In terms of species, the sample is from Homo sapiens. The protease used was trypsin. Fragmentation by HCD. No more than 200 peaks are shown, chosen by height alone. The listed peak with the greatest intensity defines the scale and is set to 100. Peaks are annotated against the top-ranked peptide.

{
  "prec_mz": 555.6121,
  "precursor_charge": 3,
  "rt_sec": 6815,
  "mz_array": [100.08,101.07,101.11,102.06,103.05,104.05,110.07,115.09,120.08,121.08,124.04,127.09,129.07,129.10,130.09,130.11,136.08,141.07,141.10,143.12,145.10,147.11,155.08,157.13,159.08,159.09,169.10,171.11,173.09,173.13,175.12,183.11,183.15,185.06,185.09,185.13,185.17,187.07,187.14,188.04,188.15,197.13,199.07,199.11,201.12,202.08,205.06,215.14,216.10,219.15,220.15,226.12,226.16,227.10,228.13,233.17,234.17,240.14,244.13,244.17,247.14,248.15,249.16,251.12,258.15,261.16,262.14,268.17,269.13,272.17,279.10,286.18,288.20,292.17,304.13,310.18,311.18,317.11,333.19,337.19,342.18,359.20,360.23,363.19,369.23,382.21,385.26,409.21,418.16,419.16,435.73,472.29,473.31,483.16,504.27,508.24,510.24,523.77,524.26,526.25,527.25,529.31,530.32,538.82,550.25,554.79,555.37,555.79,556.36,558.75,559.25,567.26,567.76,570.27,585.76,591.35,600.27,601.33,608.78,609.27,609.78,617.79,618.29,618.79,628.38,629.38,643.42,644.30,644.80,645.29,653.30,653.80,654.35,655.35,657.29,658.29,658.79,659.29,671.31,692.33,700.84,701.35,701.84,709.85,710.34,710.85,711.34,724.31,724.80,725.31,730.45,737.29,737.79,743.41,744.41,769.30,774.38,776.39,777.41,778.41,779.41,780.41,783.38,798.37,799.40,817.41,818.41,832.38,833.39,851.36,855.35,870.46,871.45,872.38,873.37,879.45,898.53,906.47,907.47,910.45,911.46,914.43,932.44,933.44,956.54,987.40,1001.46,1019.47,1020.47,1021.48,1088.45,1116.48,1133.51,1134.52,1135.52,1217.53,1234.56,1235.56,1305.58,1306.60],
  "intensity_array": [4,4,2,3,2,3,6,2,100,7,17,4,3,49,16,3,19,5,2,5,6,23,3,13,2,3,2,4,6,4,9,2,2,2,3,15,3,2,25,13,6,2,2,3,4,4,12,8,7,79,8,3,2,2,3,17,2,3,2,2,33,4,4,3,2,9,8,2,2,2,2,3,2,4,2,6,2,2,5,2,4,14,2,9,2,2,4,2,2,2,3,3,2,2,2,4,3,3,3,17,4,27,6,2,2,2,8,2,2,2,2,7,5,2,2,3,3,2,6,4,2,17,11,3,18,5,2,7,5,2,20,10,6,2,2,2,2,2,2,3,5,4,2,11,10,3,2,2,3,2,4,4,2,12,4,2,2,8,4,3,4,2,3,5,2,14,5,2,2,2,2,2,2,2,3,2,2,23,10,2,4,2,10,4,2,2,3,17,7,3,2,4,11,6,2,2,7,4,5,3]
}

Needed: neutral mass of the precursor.
1663.814 Da, where the mass equals 3 times (m/z − 1.00728).

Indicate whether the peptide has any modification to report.
No modification to report.

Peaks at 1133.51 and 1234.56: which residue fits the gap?
The residue matching the gap of 101.05 is threonine (T), residue mass 101.05.

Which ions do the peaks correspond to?
y1 147.11
y2 262.14
y3 363.19
y4 526.25
y5 654.35
y6 817.41
y6²⁺ 409.21
y7 932.44
y8 1019.47
y8²⁺ 510.24
y9 1133.51
y9²⁺ 567.26
y10 1234.56
y10²⁺ 617.79
y11²⁺ 653.30
y12²⁺ 709.85
y13²⁺ 783.38
b2 247.14
b3 360.23
y1-H2O 129.10
y1-NH3 130.09
y2-H2O 244.13
y3-H2O²⁺ 173.09
y4-H2O 508.24
y6-H2O 799.40
y7-H2O 914.43
y8-H2O 1001.46
y9-NH3 1116.48
y9-NH3²⁺ 558.75
y10-NH3 1217.53
y10-H2O²⁺ 608.78
y11-H2O²⁺ 644.30
y12-H2O²⁺ 700.84
y13-H2O²⁺ 774.38
a2 219.15
internal-LA-CO 157.13
internal-LA 185.13
internal-NS 202.08
internal-TN 216.10
internal-FL-CO 233.17
internal-FL 261.16
internal-LAT-H2O 268.17
internal-DY 279.10
internal-LAT 286.18
internal-YK 292.17
internal-NSD 317.11
internal-TNSD 418.16
imm K 101.11
imm F 120.08
imm Y 136.08
imm F 13C 121.08
y1-H2O 13C 130.11
a2 13C 220.15
internal-FL-CO 13C 234.17
b2 13C 248.15
y4 13C 527.25
y9-NH3²⁺ 13C 559.25
y9²⁺ 13C 567.76
y10²⁺ 13C 618.29
y10²⁺ 13C2 618.79
y11-H2O²⁺ 13C 644.80
y11²⁺ 13C 653.80
y5 13C 655.35
y12-H2O²⁺ 13C 701.35
y12²⁺ 13C 710.34
y12²⁺ 13C2 710.85
y6 13C 818.41
y7 13C 933.44
y8 13C 1020.47
y8 13C2 1021.48
y9 13C 1134.52
y9 13C2 1135.52
y10 13C 1235.56

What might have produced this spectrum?
VFLATNSDYKYTDK - confident, 99%

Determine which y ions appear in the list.
y1, y2, y3, y4, y5, y6, y7, y8, y9, y10, y11, y12 and y13.

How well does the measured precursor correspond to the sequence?
Theoretical m/z = 555.6104, thus error = +3.1 ppm.